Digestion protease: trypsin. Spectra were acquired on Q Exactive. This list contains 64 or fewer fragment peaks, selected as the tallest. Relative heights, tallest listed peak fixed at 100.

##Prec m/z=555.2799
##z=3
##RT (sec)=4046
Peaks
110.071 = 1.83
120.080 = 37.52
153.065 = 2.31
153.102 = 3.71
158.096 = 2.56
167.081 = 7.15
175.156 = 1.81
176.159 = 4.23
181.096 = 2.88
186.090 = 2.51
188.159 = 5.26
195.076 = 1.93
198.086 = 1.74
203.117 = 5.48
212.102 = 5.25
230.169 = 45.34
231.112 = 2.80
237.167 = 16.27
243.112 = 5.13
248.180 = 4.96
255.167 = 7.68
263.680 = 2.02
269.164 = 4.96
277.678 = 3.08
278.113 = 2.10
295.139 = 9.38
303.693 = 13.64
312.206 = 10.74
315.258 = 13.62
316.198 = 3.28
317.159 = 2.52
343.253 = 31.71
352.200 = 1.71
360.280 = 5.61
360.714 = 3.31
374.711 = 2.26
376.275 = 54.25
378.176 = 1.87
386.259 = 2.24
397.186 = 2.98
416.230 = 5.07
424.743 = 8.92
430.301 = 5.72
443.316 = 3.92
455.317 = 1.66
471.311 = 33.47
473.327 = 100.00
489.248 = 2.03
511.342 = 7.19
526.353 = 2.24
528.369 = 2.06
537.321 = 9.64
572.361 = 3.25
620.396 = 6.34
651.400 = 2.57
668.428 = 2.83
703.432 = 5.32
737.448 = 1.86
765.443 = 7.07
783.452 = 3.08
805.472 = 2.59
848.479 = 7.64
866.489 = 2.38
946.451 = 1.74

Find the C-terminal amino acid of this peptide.
K, that is, lysine.

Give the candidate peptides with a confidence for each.
(tmt)-LQT(ph)PNT(ph)FPK(tmt), 0.99

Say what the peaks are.
* 376.275 = y1
* 473.327 = y2
* 237.167 = y2 2+
* 620.396 = y3
* 343.253 = b1
* 471.311 = b2
* 455.317 = y2-H2O
* 703.432 = y4-H3PO4
* 651.400 = b4-H3PO4
* 765.443 = b5-H3PO4
* 946.451 = b6-H3PO4
* 315.258 = a1
* 443.316 = a2
* 212.102 = int(PN)
* 120.080 = immonium F
* 230.169 = whole tag

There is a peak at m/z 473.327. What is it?
Ion y2 is the peak at m/z 473.327: the last 2 residues (PK), charge 1+.